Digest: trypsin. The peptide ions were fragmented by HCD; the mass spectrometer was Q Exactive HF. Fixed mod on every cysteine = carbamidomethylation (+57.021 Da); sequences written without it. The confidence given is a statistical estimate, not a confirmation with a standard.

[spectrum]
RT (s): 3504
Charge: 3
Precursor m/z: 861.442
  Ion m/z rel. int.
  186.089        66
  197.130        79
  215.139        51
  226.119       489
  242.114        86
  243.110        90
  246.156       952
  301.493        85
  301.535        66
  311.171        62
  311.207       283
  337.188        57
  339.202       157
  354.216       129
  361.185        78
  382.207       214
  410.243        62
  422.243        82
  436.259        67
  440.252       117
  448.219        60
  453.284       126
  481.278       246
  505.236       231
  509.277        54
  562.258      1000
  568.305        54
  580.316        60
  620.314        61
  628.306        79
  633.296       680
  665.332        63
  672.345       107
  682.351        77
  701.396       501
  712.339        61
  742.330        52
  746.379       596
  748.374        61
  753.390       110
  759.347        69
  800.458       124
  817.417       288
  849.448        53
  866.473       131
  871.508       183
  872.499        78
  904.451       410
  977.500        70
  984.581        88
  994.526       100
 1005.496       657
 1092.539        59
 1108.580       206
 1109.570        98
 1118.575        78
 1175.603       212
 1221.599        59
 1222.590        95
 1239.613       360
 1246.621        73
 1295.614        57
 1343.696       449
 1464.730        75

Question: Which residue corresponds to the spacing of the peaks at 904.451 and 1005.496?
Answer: Measured gap 101.045 versus residue mass 101.048: a match to threonine (T).

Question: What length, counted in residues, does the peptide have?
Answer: The peptide is 29 residues long.

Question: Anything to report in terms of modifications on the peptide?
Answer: None.

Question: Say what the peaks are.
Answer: y2 +AR at 246.156, y3 +D at 361.185, y4 +S at 448.219, y5 +G at 505.236, y6 +G at 562.258, y7 +A at 633.296, y8 +L at 746.379, y9 +A at 817.417, y10 +S at 904.451, y11 +T at 1005.496, y12 +I at 1118.575, y13 +G at 1175.603, y15 +PA at 1343.696, y15(2+) at 672.345, b3 +AGG at 186.089, b5 +PV at 382.207, b6 +V at 481.278, b7 +S at 568.305, b8 +N at 682.351, b9 +A at 753.390, b10 +L at 866.473, b12 +GA at 994.526, b13 +N at 1108.580, b14 +M at 1239.613, b17 +PAG at 1464.730, y24-NH3(2+) at 1092.539, b8-NH3 at 665.332, b10-NH3 at 849.448, b12-NH3 at 977.500, b14-H2O at 1221.599, b14-NH3 at 1222.590, a5 at 354.216, a6 at 453.284, internal-PV at 197.130, internal-IT at 215.139, internal-PAG at 226.119, internal-GAN at 243.110, internal-GGPV at 311.171, internal-PAGI at 339.202, internal-PAGIT at 440.252

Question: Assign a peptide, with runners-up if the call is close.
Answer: AGGPVVSNALGANMPAGITSALAGGSDAR 99%

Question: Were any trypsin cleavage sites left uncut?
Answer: The peptide contains none.